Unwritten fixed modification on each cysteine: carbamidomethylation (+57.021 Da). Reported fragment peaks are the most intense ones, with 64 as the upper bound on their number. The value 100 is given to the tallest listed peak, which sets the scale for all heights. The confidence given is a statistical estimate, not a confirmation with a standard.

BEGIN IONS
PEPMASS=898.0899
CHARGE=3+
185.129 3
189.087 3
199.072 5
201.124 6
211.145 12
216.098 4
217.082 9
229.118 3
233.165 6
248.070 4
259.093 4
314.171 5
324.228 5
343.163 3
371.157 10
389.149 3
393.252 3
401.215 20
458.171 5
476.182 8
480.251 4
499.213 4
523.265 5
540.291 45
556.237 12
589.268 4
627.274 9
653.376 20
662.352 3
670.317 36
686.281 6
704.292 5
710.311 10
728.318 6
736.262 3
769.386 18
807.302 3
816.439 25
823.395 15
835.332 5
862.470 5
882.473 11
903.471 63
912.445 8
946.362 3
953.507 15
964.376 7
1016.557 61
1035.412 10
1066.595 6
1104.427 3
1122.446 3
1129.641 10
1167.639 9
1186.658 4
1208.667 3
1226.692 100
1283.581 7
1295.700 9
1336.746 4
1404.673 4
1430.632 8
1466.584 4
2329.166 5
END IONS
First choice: EVSCIDMEASESQPILSYLPNGPR
How sure: confident
Modified residues: only the fixed ones
Chemical formula: C114H182N30O41S2
Monoisotopic mass: 2691.2520 Da
Precursor error: -1.5 ppm
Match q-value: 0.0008
From protein: Immunity MXAN-0049 protein domain-containing protein (HWQ14_21720, A0A7H8UJQ1)
Protein positions: 110-133
Organism: Enterobacter cloacae
Observed mass: 2691.248 Da
Order not fixed by the main ion series: E1-V2, S3-C4, E11-Q13, P20-R24
What each peak is: {"1226.69": "y11", "903.47": "y8", "1016.56": "y9", "540.29": "y5", "816.44": "y7", "653.38": "y6", "211.15": "int. PI", "1035.41": "b9", "1129.64": "y10", "217.08": "int. SE", "476.18": "b4", "964.38": "b8", "201.12": "a2", "686.28": "b6-H2O", "523.27": "y5-NH3", "835.33": "b7", "458.17": "b4-H2O", "324.23": "int. PIL", "704.29": "b6", "199.07": "int. SE-H2O", "216.10": "int. SQ", "248.07": "int. SC", "589.27": "b5", "1466.58": "b13", "1336.75": "y12-H2O", "946.36": "b8-H2O", "1122.45": "b10", "189.09": "int. SE-CO", "1104.43": "b10-H2O", "229.12": "b2", "389.15": "int. CID"}

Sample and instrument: Derived from Enterobacter cloacae. Sample details: strain: ATCC 23355; material: cell lysate; extract: streptavidin enrichment of click-labelled proteins. The protease used was trypsin. What were the spectra measured on? Q Exactive Plus. Charge deconvolution was applied to those fragments whose charge was readable.